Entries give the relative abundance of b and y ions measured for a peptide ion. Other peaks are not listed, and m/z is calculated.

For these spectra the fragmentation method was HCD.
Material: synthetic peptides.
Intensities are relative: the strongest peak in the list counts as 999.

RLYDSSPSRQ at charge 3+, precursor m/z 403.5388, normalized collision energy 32
147.076 <70> (y1)
244.135 <220> (y4^2+)
270.192 <150> (b2)
303.178 <30> (y2)
390.210 <340> (y3)
433.256 <220> (b3)
487.262 <999> (y4)
548.283 <599> (b4)
574.294 <80> (y5)
635.315 <230> (b5)
661.326 <20> (y6)
722.347 <50> (b6)

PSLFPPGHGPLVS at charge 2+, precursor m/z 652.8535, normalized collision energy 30
106.050 <20> (y1)
185.092 <210> (b2)
205.118 <30> (y2)
298.176 <450> (b3)
415.255 <20> (y4)
430.735 <60> (y9^2+)
445.245 <190> (b4)
445.730 <30> (b9^2+)
472.277 <20> (y5)
494.256 <50> (b10^2+)
504.269 <20> (y10^2+)
542.297 <40> (b5)
550.798 <90> (b11^2+)
600.332 <50> (b12^2+)
609.336 <30> (y6)
666.357 <50> (y7)
763.410 <110> (y8)
833.430 <20> (b8)
860.462 <999> (y9)
890.452 <10> (b9)
987.505 <50> (b10)
1007.531 <150> (y10)
1100.589 <30> (b11)
1120.615 <30> (y11)
1207.647 <60> (y12)

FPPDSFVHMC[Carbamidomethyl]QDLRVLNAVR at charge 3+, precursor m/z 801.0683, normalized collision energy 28
175.119 <40> (y1)
245.128 <190> (b2)
470.806 <220> (y8^2+)
672.364 <40> (y11^2+)
737.885 <30> (y12^2+)
790.377 <30> (b7)
806.414 <140> (y13^2+)
855.948 <60> (y14^2+)
929.482 <60> (y15^2+)
972.998 <150> (y16^2+)
1030.512 <60> (y17^2+)
1079.038 <999> (y18^2+)
1127.565 <10> (y19^2+)

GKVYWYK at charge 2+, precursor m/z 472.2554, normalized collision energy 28
147.113 <150> (y1)
186.124 <549> (b2)
285.192 <180> (b3)
310.176 <260> (y2)
443.745 <90> (y6^2+)
448.255 <50> (b4)
496.255 <210> (y3)
634.335 <50> (b5)
659.319 <559> (y4)
758.387 <999> (y5)
797.398 <40> (b6)

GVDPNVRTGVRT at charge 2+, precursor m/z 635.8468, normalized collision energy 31
157.097 <10> (b2)
432.257 <20> (y4)
500.288 <999> (y9^2+)
533.304 <10> (y5)
576.318 <30> (b11^2+)

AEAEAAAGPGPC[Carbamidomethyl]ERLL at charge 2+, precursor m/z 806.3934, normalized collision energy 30
132.102 <30> (y1)
201.087 <350> (b2)
272.124 <490> (b3)
401.167 <140> (b4)
401.287 <50> (y3)
471.247 <110> (y8^2+)
472.204 <160> (b5)
499.758 <40> (y9^2+)
530.330 <50> (y4)
543.241 <220> (b6)
614.278 <100> (b7)
671.299 <50> (b8)
787.413 <140> (y6)
844.435 <80> (y7)
941.487 <729> (y8)
998.509 <999> (y9)
1069.546 <619> (y10)
1140.583 <400> (y11)
1211.620 <200> (y12)

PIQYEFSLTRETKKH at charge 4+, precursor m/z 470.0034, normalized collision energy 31
156.077 <999> (y1)
211.144 <120> (b2)
257.161 <40> (y4^2+)
284.172 <70> (y2)
338.201 <20> (y8^3+)
339.203 <599> (b3)
367.212 <60> (y9^3+)
416.235 <60> (y10^3+)
450.257 <180> (y7^2+)
502.266 <300> (b4)
506.799 <280> (y8^2+)
513.314 <10> (y4)
550.315 <799> (y9^2+)
623.849 <440> (y10^2+)
631.309 <210> (b5)
688.370 <40> (y11^2+)
769.902 <20> (y12^2+)
778.377 <30> (b6)

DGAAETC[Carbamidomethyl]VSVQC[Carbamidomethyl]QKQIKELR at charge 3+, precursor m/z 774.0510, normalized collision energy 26
173.056 <240> (b2)
175.119 <60> (y1)
244.093 <609> (b3)
288.203 <100> (y2)
315.130 <250> (b4)
417.246 <30> (y3)
444.173 <160> (b5)
545.220 <50> (b6)
545.341 <40> (y4)
601.837 <60> (y9^2+)
658.425 <20> (y5)
665.867 <80> (y10^2+)
705.251 <30> (b7)
715.401 <80> (y11^2+)
758.917 <460> (y12^2+)
804.319 <40> (b8)
808.451 <280> (y13^2+)
888.466 <509> (y14^2+)
938.990 <999> (y15^2+)
1003.512 <539> (y16^2+)
1016.975 <40> (b18^2+)
1039.030 <340> (y17^2+)
1074.549 <60> (y18^2+)

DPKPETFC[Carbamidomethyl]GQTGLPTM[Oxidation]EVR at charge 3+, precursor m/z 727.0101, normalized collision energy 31
175.119 <60> (y1)
213.087 <50> (b2)
274.187 <90> (y2)
341.182 <60> (b3)
374.687 <410> (y6^2+)
403.230 <30> (y3)
431.229 <30> (y7^2+)
488.216 <40> (b8^2+)
550.265 <50> (y4)
567.277 <30> (b5)
580.756 <20> (b10^2+)
631.280 <30> (b11^2+)
651.313 <120> (y5)
659.790 <50> (b12^2+)
668.325 <80> (b6)
716.332 <10> (b13^2+)
748.366 <999> (y6)
815.393 <130> (b7)
861.450 <70> (y7)
918.471 <260> (y8)
975.424 <50> (b8)
1019.519 <130> (y9)
1032.446 <30> (b9)
1160.504 <30> (b10)
1204.599 <40> (y11)
1318.573 <40> (b12)

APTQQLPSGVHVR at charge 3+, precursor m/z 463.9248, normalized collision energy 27
169.097 <100> (b2)
175.119 <50> (y1)
206.127 <120> (y3^2+)
255.661 <20> (y4^2+)
270.145 <40> (b3)
274.187 <80> (y2)
284.172 <60> (y5^2+)
327.688 <20> (y6^2+)
376.214 <599> (y7^2+)
398.203 <70> (b4)
411.246 <270> (y3)
432.756 <140> (y8^2+)
496.785 <40> (y9^2+)
510.315 <50> (y4)
526.262 <280> (b5)
558.793 <20> (b11^2+)
560.815 <50> (y10^2+)
567.336 <200> (y5)
611.339 <160> (y11^2+)
639.346 <210> (b6)
654.368 <310> (y6)
659.865 <40> (y12^2+)
751.421 <999> (y7)
864.505 <80> (y8)
880.452 <60> (b9)
992.564 <70> (y9)

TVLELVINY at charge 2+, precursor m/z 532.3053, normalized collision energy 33
182.081 <999> (y1)
201.123 <330> (b2)
296.124 <290> (y2)
443.250 <220> (b4)
556.334 <340> (b5)
655.403 <260> (b6)
768.487 <130> (b7)

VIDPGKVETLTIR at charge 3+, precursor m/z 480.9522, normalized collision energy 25
213.160 <160> (b2)
328.187 <70> (b3)
389.251 <30> (y3)
480.298 <30> (y8^2+)
502.335 <20> (y4)
508.809 <50> (y9^2+)
557.335 <999> (y10^2+)
603.382 <30> (y5)
614.848 <559> (y11^2+)
671.390 <90> (y12^2+)
732.425 <40> (y6)
831.493 <60> (y7)

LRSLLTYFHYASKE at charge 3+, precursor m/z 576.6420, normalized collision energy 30
148.060 <959> (y1)
276.155 <180> (y2)
342.724 <120> (b6^2+)
363.187 <270> (y3)
367.677 <709> (y6^2+)
424.255 <90> (b7^2+)
434.225 <330> (y4)
470.309 <260> (b4)
566.319 <969> (b9^2+)
583.393 <340> (b5)
597.288 <869> (y5)
647.851 <709> (b10^2+)
683.369 <859> (b11^2+)
726.885 <679> (b12^2+)
734.347 <599> (y6)
790.933 <390> (b13^2+)
847.504 <809> (b7)
881.415 <230> (y7)
994.572 <999> (b8)

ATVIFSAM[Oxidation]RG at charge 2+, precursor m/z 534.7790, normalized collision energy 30
173.092 <150> (b2)
232.140 <20> (y2)
272.160 <170> (b3)
342.660 <50> (y6^2+)
379.176 <40> (y3)
385.245 <100> (b4)
399.202 <30> (y7^2+)
450.213 <120> (y4)
532.313 <10> (b5)
537.245 <480> (y5)
684.313 <999> (y6)
797.397 <490> (y7)
896.466 <140> (y8)